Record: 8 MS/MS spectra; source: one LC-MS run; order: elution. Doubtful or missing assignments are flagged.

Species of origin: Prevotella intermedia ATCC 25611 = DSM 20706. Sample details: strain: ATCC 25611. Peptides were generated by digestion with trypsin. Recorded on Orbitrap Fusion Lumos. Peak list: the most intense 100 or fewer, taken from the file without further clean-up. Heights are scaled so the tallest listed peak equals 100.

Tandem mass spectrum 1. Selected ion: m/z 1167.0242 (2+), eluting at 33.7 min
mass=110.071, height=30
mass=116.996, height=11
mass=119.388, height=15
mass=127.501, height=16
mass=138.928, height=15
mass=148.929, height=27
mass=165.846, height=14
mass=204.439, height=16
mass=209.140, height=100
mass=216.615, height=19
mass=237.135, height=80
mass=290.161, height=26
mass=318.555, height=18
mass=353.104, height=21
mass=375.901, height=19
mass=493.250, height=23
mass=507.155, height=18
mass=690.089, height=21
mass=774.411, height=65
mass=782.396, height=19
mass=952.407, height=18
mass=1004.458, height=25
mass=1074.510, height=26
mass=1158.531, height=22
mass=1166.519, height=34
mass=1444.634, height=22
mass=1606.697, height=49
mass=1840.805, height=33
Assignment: HVAGQYAYD(-18.01)NLDDDGEAQTLR
How sure: doubtful
Competing matches: HVAGQYAYDNLD(-18.01)DDGEAQTLR, doubtful
Precursor neutral mass: 2332.034 Da
Peak assignments, assuming the first: 110.071: Imm-H, 209.140: a2, 237.135: b2, 290.161: b3-H2O, 493.250: b5, 774.411: y7, 1004.458: y9, 1158.531: prec-NH3++, 1444.634: b13, 1606.697: y14, 1840.805: y16

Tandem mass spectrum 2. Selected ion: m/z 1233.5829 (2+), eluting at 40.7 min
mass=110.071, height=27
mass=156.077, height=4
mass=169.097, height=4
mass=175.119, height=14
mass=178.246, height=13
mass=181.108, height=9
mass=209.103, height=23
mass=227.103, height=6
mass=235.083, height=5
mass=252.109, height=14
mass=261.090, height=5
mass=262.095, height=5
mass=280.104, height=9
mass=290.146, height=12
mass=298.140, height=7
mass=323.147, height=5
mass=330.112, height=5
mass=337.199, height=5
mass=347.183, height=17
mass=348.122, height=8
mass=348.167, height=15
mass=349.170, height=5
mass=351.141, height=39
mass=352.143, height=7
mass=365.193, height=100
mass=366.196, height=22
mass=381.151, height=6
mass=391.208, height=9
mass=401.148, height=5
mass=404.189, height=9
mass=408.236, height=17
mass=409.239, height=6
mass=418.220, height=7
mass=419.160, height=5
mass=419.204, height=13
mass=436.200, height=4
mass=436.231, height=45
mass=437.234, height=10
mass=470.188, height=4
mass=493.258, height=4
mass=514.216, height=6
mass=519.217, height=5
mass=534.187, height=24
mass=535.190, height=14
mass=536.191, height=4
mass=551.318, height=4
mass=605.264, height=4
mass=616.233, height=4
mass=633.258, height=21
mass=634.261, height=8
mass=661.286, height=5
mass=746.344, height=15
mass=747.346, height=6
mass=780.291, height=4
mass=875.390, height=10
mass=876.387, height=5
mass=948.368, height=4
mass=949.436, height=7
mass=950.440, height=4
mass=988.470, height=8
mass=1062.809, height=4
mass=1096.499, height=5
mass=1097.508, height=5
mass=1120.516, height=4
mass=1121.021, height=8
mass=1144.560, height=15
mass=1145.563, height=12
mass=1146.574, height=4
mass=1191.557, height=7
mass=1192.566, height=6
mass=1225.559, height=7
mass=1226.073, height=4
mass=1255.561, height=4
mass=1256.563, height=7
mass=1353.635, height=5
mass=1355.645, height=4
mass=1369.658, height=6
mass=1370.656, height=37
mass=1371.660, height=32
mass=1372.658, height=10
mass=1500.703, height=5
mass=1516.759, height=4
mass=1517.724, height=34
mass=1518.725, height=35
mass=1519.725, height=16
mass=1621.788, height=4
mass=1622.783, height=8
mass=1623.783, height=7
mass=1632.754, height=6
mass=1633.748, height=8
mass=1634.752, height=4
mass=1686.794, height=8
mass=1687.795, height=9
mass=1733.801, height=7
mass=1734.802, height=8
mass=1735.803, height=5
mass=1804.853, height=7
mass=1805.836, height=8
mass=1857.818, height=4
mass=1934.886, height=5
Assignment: LNHAPEATDFPEGVIELNN(+0.98)NDR
How sure: leaning
Competing matches: LNHAPEATDFPEGVIELNNN(+0.98)DR, doubtful
Precursor neutral mass: 2465.151 Da
Peak assignments, assuming the first: 110.071: Imm-H, 169.097: int. AP, 175.119: y1, 181.108: int. HA-CO, 209.103: int. HA, 227.103: int. PE, 252.109: int. NH, 290.146: y2, 298.140: int. APE, 323.147: int. NHA, 337.199: a3, 347.183: b3-H2O, 348.167: b3-NH3, 349.170: b3-NH3 isotope, 365.193: b3, 366.196: b3 isotope, 404.189: y3, 408.236: a4, 409.239: a4 isotope, 418.220: b4-H2O, 419.204: b4-NH3, 436.231: b4, 437.234: b4 isotope, 514.216: int. PEATD, 519.217: y4, 616.233: y5-NH3, 633.258: y5, 634.261: y5 isotope, 661.286: int. PEATDF, 746.344: y6, 747.346: y6 isotope, 875.390: y7, 876.387: y7 isotope, 949.436: b9, 950.440: b9 isotope, 988.470: y8, 1096.499: b10, 1097.508: b10 isotope, 1144.560: y10, 1145.563: y10 isotope, 1146.574: y10 2nd isotope, 1353.635: y12-NH3, 1370.656: y12, 1371.660: y12 isotope, 1372.658: y12 2nd isotope, 1500.703: y13-NH3, 1517.724: y13, 1518.725: y13 isotope, 1519.725: y13 2nd isotope, 1632.754: y14, 1633.748: y14 isotope, 1634.752: y14 2nd isotope, 1733.801: y15, 1734.802: y15 isotope, 1735.803: y15 2nd isotope

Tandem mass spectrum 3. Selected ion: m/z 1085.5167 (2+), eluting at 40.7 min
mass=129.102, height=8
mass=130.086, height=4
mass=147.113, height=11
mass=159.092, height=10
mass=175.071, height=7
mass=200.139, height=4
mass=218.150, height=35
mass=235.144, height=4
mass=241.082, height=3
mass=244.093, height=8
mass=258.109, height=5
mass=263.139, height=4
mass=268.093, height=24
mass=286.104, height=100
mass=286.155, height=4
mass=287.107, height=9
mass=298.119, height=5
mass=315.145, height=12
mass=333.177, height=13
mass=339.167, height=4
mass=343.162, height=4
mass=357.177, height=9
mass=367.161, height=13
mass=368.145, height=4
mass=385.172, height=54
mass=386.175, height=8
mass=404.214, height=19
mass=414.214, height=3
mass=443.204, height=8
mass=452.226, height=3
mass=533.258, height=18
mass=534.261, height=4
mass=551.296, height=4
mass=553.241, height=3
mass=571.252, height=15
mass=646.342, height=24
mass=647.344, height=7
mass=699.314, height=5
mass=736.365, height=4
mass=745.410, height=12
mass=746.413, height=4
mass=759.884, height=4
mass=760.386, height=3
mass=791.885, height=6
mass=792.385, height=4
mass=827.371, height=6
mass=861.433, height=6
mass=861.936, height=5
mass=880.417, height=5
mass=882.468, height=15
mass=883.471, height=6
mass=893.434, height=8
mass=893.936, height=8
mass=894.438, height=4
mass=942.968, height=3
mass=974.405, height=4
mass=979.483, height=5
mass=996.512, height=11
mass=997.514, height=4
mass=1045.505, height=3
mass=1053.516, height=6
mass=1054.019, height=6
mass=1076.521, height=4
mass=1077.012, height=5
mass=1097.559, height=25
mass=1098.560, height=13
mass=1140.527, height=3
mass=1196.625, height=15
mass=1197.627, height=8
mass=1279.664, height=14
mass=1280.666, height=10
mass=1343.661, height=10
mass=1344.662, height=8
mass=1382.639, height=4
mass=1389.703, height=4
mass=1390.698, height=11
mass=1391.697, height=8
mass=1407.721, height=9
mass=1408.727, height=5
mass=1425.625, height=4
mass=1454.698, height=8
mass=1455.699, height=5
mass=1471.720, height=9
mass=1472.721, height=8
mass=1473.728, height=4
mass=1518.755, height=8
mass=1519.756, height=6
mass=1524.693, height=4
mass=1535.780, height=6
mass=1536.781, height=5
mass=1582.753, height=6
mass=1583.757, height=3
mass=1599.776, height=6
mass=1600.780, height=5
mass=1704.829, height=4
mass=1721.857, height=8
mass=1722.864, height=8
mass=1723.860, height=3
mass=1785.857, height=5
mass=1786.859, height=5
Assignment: (+42.01)-DQVWQQM(+15.99)VTNHVLEADAK
How sure: leaning
Precursor neutral mass: 2169.019 Da
Peak assignments: 129.102: y1-H2O, 130.086: y1-NH3, 147.113: y1, 159.092: Imm-W, 200.139: y2-H2O, 218.150: y2, 258.109: a2, 268.093: b2-H2O, 286.104: b2, 286.155: int. VW, 287.107: b2 isotope, 315.145: int. WQ, 333.177: y3, 357.177: a3, 367.161: b3-H2O, 368.145: b3-NH3, 385.172: b3, 386.175: b3 isotope, 404.214: y4, 414.214: int. QVW, 443.204: int. WQQ, 452.226: int. VTNH, 533.258: y5, 534.261: y5 isotope, 553.241: b4-H2O, 571.252: b4, 646.342: y6, 647.344: y6 isotope, 699.314: b5, 736.365: y13++, 745.410: y7, 746.413: y7 isotope, 791.885: y14-NH3++, 792.385: y14-NH3++ isotope, 827.371: b6, 861.433: y15-CH4SO++, 861.936: y15-CH4SO++ isotope, 882.468: y8, 883.471: y8 isotope, 893.434: y15++, 893.936: y15++ isotope, 894.438: y15++ 2nd isotope, 942.968: y16++, 974.405: b7, 979.483: y9-NH3, 996.512: y9, 997.514: y9 isotope, 1053.516: prec-CH4SO++, 1054.019: prec-CH4SO++ isotope, 1076.521: prec-H2O++, 1097.559: y10, 1098.560: y10 isotope, 1196.625: y11, 1197.627: y11 isotope, 1279.664: y12-CH4SO, 1280.666: y12-CH4SO isotope, 1343.661: y12, 1344.662: y12 isotope, 1407.721: y13-CH4SO, 1408.727: y13-CH4SO isotope, 1425.625: b11, 1454.698: y13-NH3, 1455.699: y13-NH3 isotope, 1471.720: y13, 1472.721: y13 isotope, 1473.728: y13 2nd isotope, 1524.693: b12, 1535.780: y14-CH4SO, 1536.781: y14-CH4SO isotope, 1582.753: y14-NH3, 1583.757: y14-NH3 isotope, 1599.776: y14, 1600.780: y14 isotope, 1721.857: y15-CH4SO, 1722.864: y15-CH4SO isotope, 1723.860: y15-CH4SO 2nd isotope, 1785.857: y15, 1786.859: y15 isotope

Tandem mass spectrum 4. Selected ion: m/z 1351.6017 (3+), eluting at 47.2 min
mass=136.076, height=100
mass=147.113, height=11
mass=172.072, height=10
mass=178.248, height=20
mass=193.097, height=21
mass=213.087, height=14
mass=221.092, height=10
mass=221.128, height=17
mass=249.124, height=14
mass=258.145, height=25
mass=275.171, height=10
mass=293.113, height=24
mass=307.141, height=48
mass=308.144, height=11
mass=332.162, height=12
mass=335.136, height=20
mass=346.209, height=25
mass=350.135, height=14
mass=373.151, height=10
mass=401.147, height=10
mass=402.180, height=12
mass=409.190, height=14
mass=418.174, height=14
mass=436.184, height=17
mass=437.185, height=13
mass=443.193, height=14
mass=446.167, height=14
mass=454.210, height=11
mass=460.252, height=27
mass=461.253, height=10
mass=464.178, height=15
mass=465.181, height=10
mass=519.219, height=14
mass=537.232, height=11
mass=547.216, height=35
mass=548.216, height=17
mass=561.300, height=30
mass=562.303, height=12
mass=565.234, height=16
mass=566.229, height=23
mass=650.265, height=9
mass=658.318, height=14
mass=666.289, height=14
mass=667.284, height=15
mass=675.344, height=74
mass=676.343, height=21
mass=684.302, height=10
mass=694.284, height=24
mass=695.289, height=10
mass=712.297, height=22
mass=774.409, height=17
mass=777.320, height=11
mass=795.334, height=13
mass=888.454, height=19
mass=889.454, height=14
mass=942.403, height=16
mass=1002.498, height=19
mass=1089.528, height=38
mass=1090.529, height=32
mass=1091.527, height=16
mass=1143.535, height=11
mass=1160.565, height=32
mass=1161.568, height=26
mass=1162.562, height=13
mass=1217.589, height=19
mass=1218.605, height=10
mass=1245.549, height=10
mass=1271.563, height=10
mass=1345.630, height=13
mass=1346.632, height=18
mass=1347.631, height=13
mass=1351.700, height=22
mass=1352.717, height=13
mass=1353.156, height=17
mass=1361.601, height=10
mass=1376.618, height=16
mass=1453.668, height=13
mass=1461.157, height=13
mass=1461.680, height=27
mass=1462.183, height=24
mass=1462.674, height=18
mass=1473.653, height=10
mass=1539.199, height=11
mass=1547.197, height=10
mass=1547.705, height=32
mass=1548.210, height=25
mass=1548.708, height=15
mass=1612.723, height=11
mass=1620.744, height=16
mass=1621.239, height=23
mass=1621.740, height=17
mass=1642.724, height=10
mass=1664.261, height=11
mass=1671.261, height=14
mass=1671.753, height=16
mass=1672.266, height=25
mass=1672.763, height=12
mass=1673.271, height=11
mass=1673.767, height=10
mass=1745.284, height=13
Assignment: GGGYETFTFGDGLM(+31.99)LSHYAYDKYTWASNNVNTNAQK
How sure: tentative
Competing matches: GGGYETFTFGDGLMLSHYAYDKYTW(+31.99)ASNNVNTNAQK, doubtful
Precursor neutral mass: 4051.783 Da
Peak assignments, assuming the first: 136.076: Imm-Y, 147.113: y1, 172.072: b3, 193.097: int. GY-CO, 221.092: int. GY, 221.128: int. TF-CO, 249.124: int. TF, 258.145: y2-NH3, 275.171: y2, 293.113: int. YE, 307.141: a4, 308.144: a4 isotope, 335.136: b4, 346.209: y3, 350.135: int. GYE, 436.184: a5, 446.167: b5-H2O, 460.252: y4, 461.253: y4 isotope, 464.178: b5, 547.216: b6-H2O, 548.216: b6-H2O isotope, 561.300: y5, 562.303: y5 isotope, 658.318: y6-NH3, 675.344: y6, 676.343: y6 isotope, 684.302: a7, 694.284: b7-H2O, 695.289: b7-H2O isotope, 712.297: b7, 774.409: y7, 795.334: b8-H2O, 888.454: y8, 889.454: y8 isotope, 942.403: b9-H2O, 1002.498: y9, 1089.528: y10, 1090.529: y10 isotope, 1091.527: y10 2nd isotope, 1143.535: y11-NH3, 1160.565: y11, 1161.568: y11 isotope, 1162.562: y11 2nd isotope, 1346.632: y12, 1347.631: y12 isotope, 1473.653: b26-H2O++, 1547.197: y27++, 1547.705: y27++ isotope, 1548.210: y27++ 2nd isotope, 1548.708: y27++ 3rd isotope, 1620.744: y28++, 1621.239: y28++ isotope, 1621.740: y28++ 2nd isotope, 1671.261: y29++, 1671.753: y29++ isotope, 1672.266: y29++ 2nd isotope, 1672.763: y29++ 3rd isotope

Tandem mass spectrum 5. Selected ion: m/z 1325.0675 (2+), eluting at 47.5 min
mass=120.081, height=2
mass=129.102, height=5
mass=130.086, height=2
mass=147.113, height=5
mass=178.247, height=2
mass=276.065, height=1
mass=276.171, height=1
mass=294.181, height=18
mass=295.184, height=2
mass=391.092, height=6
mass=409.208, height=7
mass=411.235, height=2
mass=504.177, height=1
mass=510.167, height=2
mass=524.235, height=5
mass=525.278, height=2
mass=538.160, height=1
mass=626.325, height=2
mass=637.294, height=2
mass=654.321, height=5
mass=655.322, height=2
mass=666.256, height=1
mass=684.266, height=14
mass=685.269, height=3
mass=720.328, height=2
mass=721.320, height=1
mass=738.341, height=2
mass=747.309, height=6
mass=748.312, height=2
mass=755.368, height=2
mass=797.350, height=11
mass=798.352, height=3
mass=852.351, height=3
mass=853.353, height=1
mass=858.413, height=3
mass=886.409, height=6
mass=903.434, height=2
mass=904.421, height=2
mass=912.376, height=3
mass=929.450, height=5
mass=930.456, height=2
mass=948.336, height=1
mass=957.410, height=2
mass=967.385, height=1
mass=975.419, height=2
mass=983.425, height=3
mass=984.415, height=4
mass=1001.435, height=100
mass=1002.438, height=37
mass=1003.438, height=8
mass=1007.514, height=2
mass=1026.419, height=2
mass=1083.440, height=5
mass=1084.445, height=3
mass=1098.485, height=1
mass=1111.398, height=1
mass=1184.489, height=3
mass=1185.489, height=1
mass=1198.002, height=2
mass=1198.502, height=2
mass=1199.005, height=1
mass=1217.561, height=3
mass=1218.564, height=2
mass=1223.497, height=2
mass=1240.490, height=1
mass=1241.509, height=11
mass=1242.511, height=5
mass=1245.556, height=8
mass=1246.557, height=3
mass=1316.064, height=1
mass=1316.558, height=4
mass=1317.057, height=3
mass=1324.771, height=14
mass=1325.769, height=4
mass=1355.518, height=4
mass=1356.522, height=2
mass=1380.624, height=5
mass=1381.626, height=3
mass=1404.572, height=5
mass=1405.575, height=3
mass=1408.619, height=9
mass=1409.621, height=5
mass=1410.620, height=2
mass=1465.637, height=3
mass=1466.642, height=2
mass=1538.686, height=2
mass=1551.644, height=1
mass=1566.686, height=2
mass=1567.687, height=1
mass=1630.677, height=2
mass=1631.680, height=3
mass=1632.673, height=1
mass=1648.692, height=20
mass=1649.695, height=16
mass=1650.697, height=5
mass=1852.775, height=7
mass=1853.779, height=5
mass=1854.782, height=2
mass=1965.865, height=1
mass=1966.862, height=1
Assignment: (+26.02)-IDRNETMDPFYGTGNDIC(+57.02)DDFK
How sure: fairly confident
Precursor error: +1.7 ppm
Bond coverage: 20 of 21
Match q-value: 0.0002
Precursor neutral mass: 2648.120 Da
Peak assignments: 120.081: Imm-F, 129.102: y1-H2O, 130.086: y1-NH3, 147.113: y1, 276.065: int. C(+57.02)D, 276.171: y2-H2O, 294.181: y2, 295.184: y2 isotope, 391.092: int. C(+57.02)DD, 409.208: y3, 411.235: b3, 504.177: int. DIC(+57.02)D, 524.235: y4, 525.278: b4, 538.160: int. C(+57.02)DDF, 626.325: a5, 637.294: b5-NH3, 654.321: b5, 655.322: b5 isotope, 666.256: y5-H2O, 684.266: y5, 685.269: y5 isotope, 738.341: b6-NH3, 755.368: b6, 797.350: y6, 798.352: y6 isotope, 858.413: a7, 886.409: b7, 912.376: y7, 984.415: b8-NH3, 1001.435: b8, 1002.438: b8 isotope, 1003.438: b8 2nd isotope, 1026.419: y8, 1083.440: y9, 1084.445: y9 isotope, 1098.485: b9, 1184.489: y10, 1185.489: y10 isotope, 1198.002: y20++, 1198.502: y20++ isotope, 1199.005: y20++ 2nd isotope, 1217.561: a10, 1218.564: a10 isotope, 1223.497: y11-H2O, 1241.509: y11, 1242.511: y11 isotope, 1245.556: b10, 1246.557: b10 isotope, 1316.064: prec-H2O++, 1316.558: prec-NH3++, 1317.057: prec-NH3++ isotope, 1380.624: a11, 1381.626: a11 isotope, 1404.572: y12, 1405.575: y12 isotope, 1408.619: b11, 1409.621: b11 isotope, 1410.620: b11 2nd isotope, 1465.637: b12, 1466.642: b12 isotope, 1538.686: a13, 1551.644: y13, 1566.686: b13, 1567.687: b13 isotope, 1630.677: y14-H2O, 1631.680: y14-NH3, 1632.673: y14-NH3 isotope, 1648.692: y14, 1649.695: y14 isotope, 1650.697: y14 2nd isotope, 1852.775: b16, 1853.779: b16 isotope, 1854.782: b16 2nd isotope, 1965.865: b17, 1966.862: b17 isotope

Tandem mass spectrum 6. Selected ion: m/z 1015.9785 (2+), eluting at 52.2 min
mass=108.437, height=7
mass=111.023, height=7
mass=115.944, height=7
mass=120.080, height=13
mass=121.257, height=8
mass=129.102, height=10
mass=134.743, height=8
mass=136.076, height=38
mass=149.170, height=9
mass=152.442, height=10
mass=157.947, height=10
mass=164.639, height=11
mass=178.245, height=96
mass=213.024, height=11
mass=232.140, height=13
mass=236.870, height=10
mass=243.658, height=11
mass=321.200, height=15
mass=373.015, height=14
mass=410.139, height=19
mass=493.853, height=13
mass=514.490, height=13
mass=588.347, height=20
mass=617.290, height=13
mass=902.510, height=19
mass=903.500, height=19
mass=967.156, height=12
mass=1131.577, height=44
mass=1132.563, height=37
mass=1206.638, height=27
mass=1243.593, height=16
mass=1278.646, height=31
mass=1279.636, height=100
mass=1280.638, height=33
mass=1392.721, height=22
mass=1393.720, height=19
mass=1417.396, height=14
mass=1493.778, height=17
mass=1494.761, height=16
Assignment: MDYQTLFNDSIN(+0.98)QTLAR
How sure: leaning
Competing matches: MDYQTLFN(+0.98)DSINQTLAR, doubtful
Precursor neutral mass: 2029.942 Da
Peak assignments, assuming the first: 120.080: Imm-F, 136.076: Imm-Y, 410.139: b3, 588.347: y5, 903.500: y8, 1132.563: y10, 1279.636: y11, 1280.638: y11 isotope, 1392.721: y12, 1393.720: y12 isotope, 1493.778: y13

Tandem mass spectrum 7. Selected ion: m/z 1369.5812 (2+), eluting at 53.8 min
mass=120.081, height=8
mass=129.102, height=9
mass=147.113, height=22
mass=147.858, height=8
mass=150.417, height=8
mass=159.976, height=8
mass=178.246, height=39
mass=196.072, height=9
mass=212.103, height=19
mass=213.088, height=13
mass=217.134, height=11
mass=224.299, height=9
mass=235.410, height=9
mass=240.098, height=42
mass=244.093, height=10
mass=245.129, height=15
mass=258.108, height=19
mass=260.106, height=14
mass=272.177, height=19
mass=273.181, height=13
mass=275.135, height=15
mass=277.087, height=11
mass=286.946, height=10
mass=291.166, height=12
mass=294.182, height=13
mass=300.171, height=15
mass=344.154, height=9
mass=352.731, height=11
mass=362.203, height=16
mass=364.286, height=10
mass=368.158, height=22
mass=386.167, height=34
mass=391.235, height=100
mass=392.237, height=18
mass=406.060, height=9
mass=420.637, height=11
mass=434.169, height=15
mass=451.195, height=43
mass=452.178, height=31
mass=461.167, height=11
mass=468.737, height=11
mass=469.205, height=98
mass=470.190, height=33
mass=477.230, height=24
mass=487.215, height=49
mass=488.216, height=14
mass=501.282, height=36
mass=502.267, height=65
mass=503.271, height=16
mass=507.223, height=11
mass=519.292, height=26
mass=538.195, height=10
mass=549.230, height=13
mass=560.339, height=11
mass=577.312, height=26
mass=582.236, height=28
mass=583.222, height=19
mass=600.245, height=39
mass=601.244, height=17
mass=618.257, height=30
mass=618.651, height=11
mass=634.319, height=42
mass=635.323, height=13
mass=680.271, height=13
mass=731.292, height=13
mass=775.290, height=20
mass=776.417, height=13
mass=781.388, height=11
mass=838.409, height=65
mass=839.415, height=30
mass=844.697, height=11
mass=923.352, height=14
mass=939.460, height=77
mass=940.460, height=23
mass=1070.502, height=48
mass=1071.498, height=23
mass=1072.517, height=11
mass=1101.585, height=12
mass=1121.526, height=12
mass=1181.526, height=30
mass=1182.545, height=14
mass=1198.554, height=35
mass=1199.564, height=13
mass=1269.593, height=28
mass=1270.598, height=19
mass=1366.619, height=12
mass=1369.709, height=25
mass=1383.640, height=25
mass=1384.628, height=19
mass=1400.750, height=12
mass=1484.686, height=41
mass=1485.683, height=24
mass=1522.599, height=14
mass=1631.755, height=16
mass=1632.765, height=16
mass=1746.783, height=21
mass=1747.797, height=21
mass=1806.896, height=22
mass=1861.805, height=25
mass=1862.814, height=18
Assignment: (+42.01)-TNQTMMQDDFTNAQMTGFDQPFK
How sure: fairly confident
Precursor error: +0.7 ppm
Bond coverage: 20 of 22
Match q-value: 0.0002
Precursor neutral mass: 2737.148 Da
Peak assignments: 120.081: Imm-F, 129.102: y1-H2O, 147.113: y1, 217.134: int. PF-CO, 240.098: b2-H2O, 244.093: int. QD, 245.129: int. PF, 258.108: b2, 260.106: int. MQ, 294.182: y2, 344.154: int. NQT, 368.158: b3-H2O, 386.167: b3, 391.235: y3, 392.237: y3 isotope, 469.205: b4-H2O, 470.190: b4-NH3, 487.215: b4, 488.216: int. FDQP, 501.282: y4-H2O, 502.267: y4-NH3, 503.271: y4-NH3 isotope, 519.292: y4, 600.245: b5-H2O, 601.244: b5-H2O isotope, 618.257: b5, 634.319: y5, 635.323: y5 isotope, 731.292: b6-H2O, 781.388: y6, 838.409: y7, 839.415: y7 isotope, 939.460: y8, 940.460: y8 isotope, 1070.502: y9, 1071.498: y9 isotope, 1181.526: y10-NH3, 1198.554: y10, 1199.564: y10 isotope, 1269.593: y11, 1270.598: y11 isotope, 1366.619: y12-NH3, 1383.640: y12, 1484.686: y13, 1485.683: y13 isotope, 1522.599: b13-H2O, 1631.755: y14, 1632.765: y14 isotope, 1746.783: y15, 1747.797: y15 isotope, 1861.805: y16, 1862.814: y16 isotope

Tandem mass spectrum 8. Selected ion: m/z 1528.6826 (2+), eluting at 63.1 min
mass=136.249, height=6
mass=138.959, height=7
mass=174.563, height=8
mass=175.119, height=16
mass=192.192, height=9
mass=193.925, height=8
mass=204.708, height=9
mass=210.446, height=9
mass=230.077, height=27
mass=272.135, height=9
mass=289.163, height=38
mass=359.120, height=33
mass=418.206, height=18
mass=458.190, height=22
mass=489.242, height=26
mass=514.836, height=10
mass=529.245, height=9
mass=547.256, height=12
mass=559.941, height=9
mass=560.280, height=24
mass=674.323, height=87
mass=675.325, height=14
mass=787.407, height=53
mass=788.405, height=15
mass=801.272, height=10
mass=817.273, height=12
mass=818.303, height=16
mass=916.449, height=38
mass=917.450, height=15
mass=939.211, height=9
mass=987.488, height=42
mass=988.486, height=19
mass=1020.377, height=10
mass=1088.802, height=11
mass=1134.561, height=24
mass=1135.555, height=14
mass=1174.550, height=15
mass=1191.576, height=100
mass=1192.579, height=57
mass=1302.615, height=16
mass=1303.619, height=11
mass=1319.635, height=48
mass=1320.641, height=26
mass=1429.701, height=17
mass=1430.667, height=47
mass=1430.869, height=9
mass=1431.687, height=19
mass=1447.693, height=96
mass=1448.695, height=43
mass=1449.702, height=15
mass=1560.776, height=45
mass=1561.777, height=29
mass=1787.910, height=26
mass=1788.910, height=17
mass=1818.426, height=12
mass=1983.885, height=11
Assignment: DNEVNDMMATM(+15.99)NLIQQGFAEINAAENR at M+1
How sure: fairly confident
Competing matches: DNEVNDMM(+15.99)ATMNLIQQGFAEINAAENR at M+1, doubtful
Bond coverage: 20 of 26
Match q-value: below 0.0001
Protein match: Lipoprotein (CTI16_02160, A0A0T7AN79)
Species: Prevotella intermedia
Precursor neutral mass: 3055.351 Da (M+1 peak)
Peak assignments, assuming the first: 175.119: y1, 230.077: b2, 272.135: y2-NH3, 289.163: y2, 359.120: b3, 418.206: y3, 458.190: b4, 489.242: y4, 560.280: y5, 674.323: y6, 675.325: y6 isotope, 787.407: y7, 788.405: y7 isotope, 801.272: b7-NH3, 818.303: b7, 916.449: y8, 917.450: y8 isotope, 987.488: y9, 988.486: y9 isotope, 1020.377: b9, 1134.561: y10, 1135.555: y10 isotope, 1174.550: y11-NH3, 1191.576: y11, 1192.579: y11 isotope, 1302.615: y12-NH3, 1303.619: y12-NH3 isotope, 1319.635: y12, 1320.641: y12 isotope, 1430.667: y13-NH3, 1447.693: y13, 1448.695: y13 isotope, 1449.702: y13 2nd isotope, 1560.776: y14, 1561.777: y14 isotope, 1787.910: y16, 1788.910: y16 isotope